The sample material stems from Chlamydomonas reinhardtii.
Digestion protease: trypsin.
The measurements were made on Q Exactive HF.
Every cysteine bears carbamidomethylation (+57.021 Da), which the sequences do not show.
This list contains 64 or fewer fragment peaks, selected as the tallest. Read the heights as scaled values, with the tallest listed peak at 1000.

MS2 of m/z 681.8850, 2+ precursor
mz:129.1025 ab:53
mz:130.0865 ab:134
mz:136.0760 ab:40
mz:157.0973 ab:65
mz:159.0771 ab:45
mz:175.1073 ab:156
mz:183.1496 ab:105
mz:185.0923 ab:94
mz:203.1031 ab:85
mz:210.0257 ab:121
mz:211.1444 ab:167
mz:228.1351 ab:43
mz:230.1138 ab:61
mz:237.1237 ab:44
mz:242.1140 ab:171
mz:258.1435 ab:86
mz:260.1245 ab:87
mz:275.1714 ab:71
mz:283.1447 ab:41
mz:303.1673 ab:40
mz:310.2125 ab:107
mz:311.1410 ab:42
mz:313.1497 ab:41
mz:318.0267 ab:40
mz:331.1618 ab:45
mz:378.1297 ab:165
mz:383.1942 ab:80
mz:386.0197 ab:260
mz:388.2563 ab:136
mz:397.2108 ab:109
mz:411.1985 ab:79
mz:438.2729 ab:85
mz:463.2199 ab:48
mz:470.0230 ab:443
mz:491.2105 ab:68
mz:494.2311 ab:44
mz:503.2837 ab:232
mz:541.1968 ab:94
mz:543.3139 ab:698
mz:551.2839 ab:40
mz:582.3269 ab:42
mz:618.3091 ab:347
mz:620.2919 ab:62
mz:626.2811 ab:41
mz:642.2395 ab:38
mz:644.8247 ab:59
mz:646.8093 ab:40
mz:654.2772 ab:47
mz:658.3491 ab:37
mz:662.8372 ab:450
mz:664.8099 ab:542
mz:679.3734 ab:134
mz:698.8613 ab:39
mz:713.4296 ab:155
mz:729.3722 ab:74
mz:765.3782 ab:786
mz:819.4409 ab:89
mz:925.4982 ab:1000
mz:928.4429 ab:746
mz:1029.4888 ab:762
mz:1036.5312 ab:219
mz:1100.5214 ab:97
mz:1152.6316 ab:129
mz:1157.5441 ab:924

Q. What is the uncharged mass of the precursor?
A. 1361.755 Da = 2 × (m/z − 1.00728).

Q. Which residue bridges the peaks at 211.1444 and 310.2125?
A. A gap of 99.0681 fits valine (V), residue mass 99.0684.

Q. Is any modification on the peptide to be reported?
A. No.

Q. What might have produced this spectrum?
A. PLVQPVADPALDK [very strong]

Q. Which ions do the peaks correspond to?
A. 129.1025: y1-18, 130.0865: y1-17, 183.1496: a2, 211.1444: b2, 310.2125: b3, 383.1942: internal-PVAD, 397.2108: internal-DPAL, 438.2729: b4, 543.3139: y5, 551.2839: internal-PVADPA, 658.3491: y6, 729.3722: y7, 925.4982: y9, 1036.5312: y10-17, 1152.6316: y11

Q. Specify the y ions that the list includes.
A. y5, y6, y7, y9 and y11.